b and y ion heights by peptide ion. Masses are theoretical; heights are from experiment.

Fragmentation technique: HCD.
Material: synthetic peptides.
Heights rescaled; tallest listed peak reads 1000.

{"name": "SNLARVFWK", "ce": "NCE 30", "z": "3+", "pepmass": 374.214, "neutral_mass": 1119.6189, "mz": [806.467, 735.430, 579.329, 517.301, 480.261, 460.279, 403.737, 368.219, 333.192, 202.082, 147.113], "y": [311, 96, 81, 202, 191, 849, 910, 227, 452, 630, 1000], "assignment": ["y6", "y5", "y4", "y8^2", "y3", "y7^2", "y6^2", "y5^2", "y2", "b2", "y1"]}

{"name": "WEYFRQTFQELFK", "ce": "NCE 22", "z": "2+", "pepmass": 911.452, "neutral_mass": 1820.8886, "mz": [1675.790, 1528.722, 1415.638, 1286.595, 1158.537, 1011.468, 838.399, 811.435, 782.362, 764.865, 753.891, 708.323, 536.308, 407.265, 316.129, 294.181, 147.113], "y": [300, 651, 270, 132, 122, 117, 450, 89, 99, 808, 1000, 571, 137, 285, 103, 684, 262], "assignment": ["b12", "b11", "b10", "b9", "b8", "b7", "b12^2", "y6", "b5", "b11^2", "y11^2", "b10^2", "y4", "y3", "b2", "y2", "y1"]}

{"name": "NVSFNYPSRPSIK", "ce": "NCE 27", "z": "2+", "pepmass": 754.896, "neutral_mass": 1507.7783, "mz": [1362.680, 1295.674, 1208.642, 1065.511, 1061.574, 947.531, 784.468, 725.325, 697.875, 687.415, 648.341, 604.825, 600.383, 562.262, 531.291, 444.282, 301.151, 260.197, 214.119, 147.113], "y": [75, 514, 214, 161, 422, 376, 1000, 229, 131, 65, 991, 181, 21, 97, 45, 182, 109, 20, 458, 94], "assignment": ["b12", "y11", "y10", "b9", "y9", "y8", "y7", "b6", "y12^2", "y6", "y11^2", "y10^2", "y5", "b5", "y9^2", "y4", "b3", "y2", "b2", "y1"]}

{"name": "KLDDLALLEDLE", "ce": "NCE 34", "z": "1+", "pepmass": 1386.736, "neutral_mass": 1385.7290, "mz": [1239.683, 1126.599, 1011.572, 915.503, 882.529, 769.445, 731.382, 656.361, 618.298, 585.324, 505.214, 472.240, 357.213, 242.186, 148.060], "y": [193, 444, 286, 20, 636, 1000, 15, 647, 22, 363, 16, 270, 187, 41, 11], "assignment": ["b11", "b10", "b9", "y8", "b8", "b7", "y6", "b6", "y5", "b5", "y4", "b4", "b3", "b2", "y1"]}

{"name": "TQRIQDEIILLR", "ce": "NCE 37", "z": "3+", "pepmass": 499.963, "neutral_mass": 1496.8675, "mz": [1112.667, 1097.595, 999.583, 984.511, 871.427, 756.498, 742.384, 698.917, 634.888, 627.455, 627.357, 514.371, 499.299, 436.217, 401.287, 386.215, 371.696, 314.182, 288.203, 257.689, 250.153, 230.114, 201.147, 193.611, 175.119], "y": [8, 6, 13, 80, 419, 118, 421, 108, 140, 305, 79, 1000, 84, 20, 624, 158, 85, 18, 194, 13, 10, 62, 6, 12, 396], "assignment": ["y9", "b9", "y8", "b8", "b7", "y6", "b6", "y11^2", "y10^2", "y5", "b5", "y4", "b4", "b7^2", "y3", "b3", "b6^2", "b5^2", "y2", "y4^2", "b4^2", "b2", "y3^2", "b3^2", "y1"]}

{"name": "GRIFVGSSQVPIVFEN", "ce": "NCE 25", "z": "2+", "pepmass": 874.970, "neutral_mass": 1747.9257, "mz": [1616.880, 1487.837, 1340.769, 1275.658, 1241.700, 1176.589, 1128.616, 1031.563, 932.495, 817.445, 808.943, 804.436, 744.422, 718.377, 717.404, 670.888, 630.372, 621.354, 573.351, 564.812, 516.285, 508.240, 474.282, 466.751, 409.172, 327.214, 262.103, 214.130, 133.061], "y": [7, 111, 410, 7, 273, 15, 8, 1000, 94, 43, 117, 21, 145, 683, 33, 244, 18, 190, 82, 124, 72, 160, 32, 17, 358, 13, 158, 14, 43], "assignment": ["b15", "b14", "b13", "y12", "b12", "y11", "b11", "b10", "b9", "y7", "b15^2", "b8", "b14^2", "y6", "b7", "b13^2", "b6", "b12^2", "b5", "b11^2", "b10^2", "y4", "b4", "b9^2", "y3", "b3", "y2", "b2", "y1"]}

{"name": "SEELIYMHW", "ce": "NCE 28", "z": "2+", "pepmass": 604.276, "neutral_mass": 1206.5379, "mz": [1120.513, 1003.455, 991.471, 862.428, 749.344, 735.356, 636.260, 572.293, 560.760, 496.239, 473.197, 459.209, 431.718, 375.176, 346.124, 342.156, 318.634, 217.082, 205.097], "y": [10, 16, 586, 464, 747, 16, 961, 67, 5, 7, 271, 451, 8, 38, 878, 575, 6, 1000, 52], "assignment": ["y8", "b8", "y7", "y6", "y5", "b6", "y4", "b5", "y8^2", "y7^2", "y3", "b4", "y6^2", "y5^2", "b3", "y2", "y4^2", "b2", "y1"]}

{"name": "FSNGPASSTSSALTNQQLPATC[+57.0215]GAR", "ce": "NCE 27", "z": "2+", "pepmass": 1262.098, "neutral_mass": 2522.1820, "mz": [1791.851, 1775.870, 1678.767, 1674.823, 1587.791, 1500.759, 1429.722, 1316.638, 1308.607, 1215.590, 1207.559, 1145.048, 1101.547, 1088.027, 1059.516, 973.488, 845.430, 732.346, 564.256, 463.208, 303.178, 175.119], "y": [56, 51, 31, 53, 44, 45, 79, 203, 21, 96, 49, 34, 99, 83, 69, 107, 195, 1000, 66, 56, 59, 82], "assignment": ["b18", "y17", "b17", "y16", "y15", "y14", "y13", "y12", "b14", "y11", "b13", "y23^2", "y10", "y22^2", "y21^2", "y9", "y8", "y7", "y5", "y4", "y3", "y1"]}